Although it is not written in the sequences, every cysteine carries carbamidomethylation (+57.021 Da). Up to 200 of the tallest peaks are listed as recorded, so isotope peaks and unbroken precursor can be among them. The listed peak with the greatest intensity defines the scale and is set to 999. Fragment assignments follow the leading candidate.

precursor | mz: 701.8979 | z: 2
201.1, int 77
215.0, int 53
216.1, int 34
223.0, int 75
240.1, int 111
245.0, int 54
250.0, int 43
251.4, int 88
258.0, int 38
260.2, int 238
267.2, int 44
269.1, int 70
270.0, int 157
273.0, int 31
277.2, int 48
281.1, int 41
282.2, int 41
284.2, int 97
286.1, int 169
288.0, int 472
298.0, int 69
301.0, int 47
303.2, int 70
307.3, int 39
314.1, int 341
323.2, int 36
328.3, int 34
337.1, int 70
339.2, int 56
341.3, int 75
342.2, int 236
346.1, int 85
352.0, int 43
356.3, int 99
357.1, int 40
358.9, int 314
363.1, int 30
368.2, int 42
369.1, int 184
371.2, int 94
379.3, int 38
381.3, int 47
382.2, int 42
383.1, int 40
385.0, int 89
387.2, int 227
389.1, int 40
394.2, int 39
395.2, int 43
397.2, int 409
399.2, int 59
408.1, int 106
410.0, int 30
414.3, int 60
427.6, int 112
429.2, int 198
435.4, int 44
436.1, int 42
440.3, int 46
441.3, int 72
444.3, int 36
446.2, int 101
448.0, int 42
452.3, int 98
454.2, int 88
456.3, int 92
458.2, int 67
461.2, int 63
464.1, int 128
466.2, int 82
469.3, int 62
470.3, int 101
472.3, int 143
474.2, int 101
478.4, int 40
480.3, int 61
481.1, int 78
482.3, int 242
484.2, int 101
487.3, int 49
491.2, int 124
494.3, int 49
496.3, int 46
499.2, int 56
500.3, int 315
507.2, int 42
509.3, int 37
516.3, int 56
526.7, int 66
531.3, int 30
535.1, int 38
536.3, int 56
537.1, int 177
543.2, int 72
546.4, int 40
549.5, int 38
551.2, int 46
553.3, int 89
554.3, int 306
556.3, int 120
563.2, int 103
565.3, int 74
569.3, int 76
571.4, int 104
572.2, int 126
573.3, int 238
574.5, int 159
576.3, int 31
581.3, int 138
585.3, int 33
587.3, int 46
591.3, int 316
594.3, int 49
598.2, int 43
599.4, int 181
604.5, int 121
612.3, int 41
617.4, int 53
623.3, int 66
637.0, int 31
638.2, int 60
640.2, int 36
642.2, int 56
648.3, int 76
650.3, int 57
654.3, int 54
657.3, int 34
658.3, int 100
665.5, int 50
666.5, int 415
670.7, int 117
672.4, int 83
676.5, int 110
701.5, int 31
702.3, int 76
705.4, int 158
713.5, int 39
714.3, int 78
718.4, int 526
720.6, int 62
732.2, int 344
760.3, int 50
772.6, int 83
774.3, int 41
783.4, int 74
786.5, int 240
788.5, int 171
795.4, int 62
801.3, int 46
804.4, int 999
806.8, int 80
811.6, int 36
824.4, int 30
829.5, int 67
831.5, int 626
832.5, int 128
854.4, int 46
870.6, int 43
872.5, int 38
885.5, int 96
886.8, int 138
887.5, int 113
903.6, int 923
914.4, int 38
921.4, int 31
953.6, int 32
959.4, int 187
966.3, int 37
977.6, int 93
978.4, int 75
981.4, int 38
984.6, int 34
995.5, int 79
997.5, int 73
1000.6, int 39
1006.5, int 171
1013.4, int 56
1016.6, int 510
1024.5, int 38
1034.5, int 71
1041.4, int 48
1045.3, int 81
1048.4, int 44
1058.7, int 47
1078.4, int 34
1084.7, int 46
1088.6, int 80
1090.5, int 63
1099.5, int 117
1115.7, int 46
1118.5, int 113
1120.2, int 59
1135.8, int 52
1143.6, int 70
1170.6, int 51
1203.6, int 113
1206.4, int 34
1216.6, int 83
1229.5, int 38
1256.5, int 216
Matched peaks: 260.2 [y2], 397.2 [y3], 591.3 [y5], 705.4 [y6], 804.4 [y7], 903.6 [y8], 452.3 [y8^2], 1016.6 [y9], 288.0 [b3], 387.2 [b4], 500.3 [b5], 599.4 [b6], 1006.5 [b10], 1143.6 [b11], 516.3 [y4-18], 573.3 [y5-18], 270.0 [b3-18], 369.1 [b4-18], 482.3 [b5-18], 581.3 [b6-18], 795.4 [b8-17], 472.3 [a5]
Peptide call: TADVLVVNGHHIK
Reliability: 0.99
PTMs: none
Chemical formula: C62H103N19O18
Calculated mass: 1401.7728 Da
Mass error: +6.0 ppm
Share of listed intensity explained: 30%
Bonds covered: 8 of 12
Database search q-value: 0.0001
Observed mass: 1401.781 Da

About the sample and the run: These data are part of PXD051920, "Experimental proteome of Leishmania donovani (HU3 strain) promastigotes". Species sampled: Leishmania donovani. Deep proteome profiling of Leishmania donovani HU3 promastigotes used for proteogenomic re-annotation of the genome, including new protein-coding genes, N-terminal extensions and post-translational modifications. A single cultured sample was digested by different procedures (S-Trap or in-gel, trypsin or chymotrypsin) and analysed by LC-MS/MS; there are no experimental groups. Conditions of this sample: strain: HU3; material: promastigote cells; time: mid-logarithmic growth phase; medium: RPMI with 10% fetal bovine serum and hemin. Digestion: trypsin. Mass spectrometer used: LTQ Orbitrap Velos. The fragment scans are low resolution (about ±0.5 m/z).